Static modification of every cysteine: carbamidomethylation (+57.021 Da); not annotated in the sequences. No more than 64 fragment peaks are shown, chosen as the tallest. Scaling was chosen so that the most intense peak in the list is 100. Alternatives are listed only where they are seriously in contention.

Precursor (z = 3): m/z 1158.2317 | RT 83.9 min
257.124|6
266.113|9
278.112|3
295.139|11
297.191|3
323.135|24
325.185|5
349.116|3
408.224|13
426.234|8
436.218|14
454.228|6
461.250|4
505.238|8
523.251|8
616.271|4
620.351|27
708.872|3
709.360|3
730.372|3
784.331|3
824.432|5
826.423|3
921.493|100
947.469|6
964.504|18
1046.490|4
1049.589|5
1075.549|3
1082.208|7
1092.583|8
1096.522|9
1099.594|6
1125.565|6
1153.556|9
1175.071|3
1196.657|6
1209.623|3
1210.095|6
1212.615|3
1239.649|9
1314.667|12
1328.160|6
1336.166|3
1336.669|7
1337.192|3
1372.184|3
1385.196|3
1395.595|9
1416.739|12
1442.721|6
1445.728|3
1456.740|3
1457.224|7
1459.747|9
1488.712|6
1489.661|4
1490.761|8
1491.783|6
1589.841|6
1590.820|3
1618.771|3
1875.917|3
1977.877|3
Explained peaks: -
Ranking: no reliable match

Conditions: Sample species: Dreissena polymorpha. Hemolymph centrifuged into hemocytes (Tri-reagent extraction) and plasma (acetone precipitation); short SDS-PAGE migration, single band, trypsin digestion; nanoLC C18 90 min gradient, Q Exactive HF data-dependent Top20, spectral counting. Proteolysis: trypsin. Spectrometer: Q Exactive HF.